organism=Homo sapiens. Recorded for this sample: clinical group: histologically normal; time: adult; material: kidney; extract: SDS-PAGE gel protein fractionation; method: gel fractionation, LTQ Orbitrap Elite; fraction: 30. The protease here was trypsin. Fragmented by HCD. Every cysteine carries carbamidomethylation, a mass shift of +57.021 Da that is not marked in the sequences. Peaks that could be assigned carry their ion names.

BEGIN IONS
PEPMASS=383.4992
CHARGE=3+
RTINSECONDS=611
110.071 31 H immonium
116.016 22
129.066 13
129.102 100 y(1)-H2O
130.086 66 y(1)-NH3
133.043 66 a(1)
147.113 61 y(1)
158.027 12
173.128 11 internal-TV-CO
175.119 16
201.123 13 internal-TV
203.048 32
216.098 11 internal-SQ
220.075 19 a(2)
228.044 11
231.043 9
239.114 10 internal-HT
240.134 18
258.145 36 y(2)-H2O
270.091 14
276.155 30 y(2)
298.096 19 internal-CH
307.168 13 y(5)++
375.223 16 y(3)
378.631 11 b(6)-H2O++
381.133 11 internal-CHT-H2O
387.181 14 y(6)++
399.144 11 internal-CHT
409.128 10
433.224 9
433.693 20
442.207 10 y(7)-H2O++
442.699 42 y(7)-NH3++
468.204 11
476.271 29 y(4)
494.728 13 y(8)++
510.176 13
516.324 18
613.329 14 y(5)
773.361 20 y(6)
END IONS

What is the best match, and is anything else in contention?
CSQCHTVEK - 99%

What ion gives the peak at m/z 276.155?
The ion y(2) accounts for m/z 276.155: the last 2 residues (EK), charge 1+.

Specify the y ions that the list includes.
y1, y2, y3, y4, y5, y6 and y8.

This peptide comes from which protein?
Cytochrome c (CYCS, P99999), residues 15 to 23.

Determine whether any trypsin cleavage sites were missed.
None were missed.